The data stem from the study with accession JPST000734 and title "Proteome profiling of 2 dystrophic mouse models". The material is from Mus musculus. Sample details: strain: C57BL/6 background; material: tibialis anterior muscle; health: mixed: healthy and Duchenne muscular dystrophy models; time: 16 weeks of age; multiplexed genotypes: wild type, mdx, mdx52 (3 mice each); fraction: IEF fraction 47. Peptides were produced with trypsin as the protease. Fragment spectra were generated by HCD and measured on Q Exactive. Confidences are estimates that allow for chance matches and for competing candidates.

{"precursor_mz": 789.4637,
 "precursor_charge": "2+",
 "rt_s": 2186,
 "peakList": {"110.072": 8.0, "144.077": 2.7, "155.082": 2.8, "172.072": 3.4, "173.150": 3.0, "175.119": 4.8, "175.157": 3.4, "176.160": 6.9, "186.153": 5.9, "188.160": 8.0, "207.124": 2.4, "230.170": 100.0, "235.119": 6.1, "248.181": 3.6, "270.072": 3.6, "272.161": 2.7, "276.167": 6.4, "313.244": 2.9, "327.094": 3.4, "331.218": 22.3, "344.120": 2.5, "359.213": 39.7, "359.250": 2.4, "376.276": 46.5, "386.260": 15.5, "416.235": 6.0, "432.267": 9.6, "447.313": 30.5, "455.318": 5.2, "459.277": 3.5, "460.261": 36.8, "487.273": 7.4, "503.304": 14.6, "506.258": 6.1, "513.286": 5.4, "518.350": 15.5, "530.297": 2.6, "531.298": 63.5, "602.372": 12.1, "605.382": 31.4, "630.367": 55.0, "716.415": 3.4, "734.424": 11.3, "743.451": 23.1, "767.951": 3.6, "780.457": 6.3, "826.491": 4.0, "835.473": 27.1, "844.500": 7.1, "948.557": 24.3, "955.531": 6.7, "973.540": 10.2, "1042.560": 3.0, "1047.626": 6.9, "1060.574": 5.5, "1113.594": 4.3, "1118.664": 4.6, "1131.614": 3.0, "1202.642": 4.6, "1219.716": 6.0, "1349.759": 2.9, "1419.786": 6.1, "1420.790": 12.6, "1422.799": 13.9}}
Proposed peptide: [+229.1629]-ETAVLTESAAK[+229.1629]
Est. probability: 99%
Alternative assignments: none in contention
Mods: a TMT 6/10/11-plex tag on the N-terminus and a TMT 6/10/11-plex tag on K11; Chemical formula: C63[13C]8H122N14[15N]2O23; Monoisotopic mass: 1576.9078 Da; Matched intensity: 80%; Cleavages seen: 10 of 10; Protein: Pre-B-cell leukemia transcription factor-interacting protein 1 (Pbxip1, Q3TVI8); Position in protein: 71-81; Species: Mus musculus; Order taken from the database: none
Peak identities:
230.170: intact tag
531.298: b3
630.367: b4
376.276: y1
359.213: b1
460.261: b2
605.382: y4
447.313: y2
835.473: y6
948.557: y7
743.451: b5
331.218: a1
518.350: y3
503.304: a3
602.372: a4
734.424: y5
973.540: b7
432.267: a2
844.500: b6
1047.626: y8
955.531: b7-H2O
780.457: p-H2O²⁺
1219.716: y10
1060.574: b8
513.286: b3-H2O
1202.642: b10
1118.664: y9
1113.594: b9-H2O
826.491: b6-H2O
716.415: y5-H2O
1131.614: b9
1042.560: b8-H2O
272.161: internal TAV
359.250: y1-NH3